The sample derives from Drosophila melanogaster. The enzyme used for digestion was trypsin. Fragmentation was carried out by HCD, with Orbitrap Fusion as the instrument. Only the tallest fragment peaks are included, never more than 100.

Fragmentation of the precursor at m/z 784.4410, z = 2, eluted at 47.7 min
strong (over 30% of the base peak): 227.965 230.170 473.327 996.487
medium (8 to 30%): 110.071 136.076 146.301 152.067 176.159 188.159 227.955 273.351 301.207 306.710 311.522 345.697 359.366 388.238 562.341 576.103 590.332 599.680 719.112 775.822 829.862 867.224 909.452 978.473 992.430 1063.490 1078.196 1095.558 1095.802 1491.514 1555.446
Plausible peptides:
1. (+229.16)-ASTTSMTSVPK(+229.16) (confidence 99%)
Modified residues: a TMT 6/10/11-plex tag on the N-terminus and a TMT 6/10/11-plex tag on K11; Cleavages seen: 6 of 10; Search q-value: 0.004; Protein match: 26S proteasome non-ATPase regulatory subunit 2 (Rpn1, Q9VW54); Taxon: Drosophila melanogaster; Precursor neutral mass: 1566.867 Da; Residues whose order the peaks leave open: S5-T7, P10-K11
Ion assignments:
473.327,y2
230.170,cleaved tag
996.487,b8
909.452,b7
978.473,b8-H2O
1095.558,b9
301.207,b1
590.332,b4
388.238,b2
562.341,a4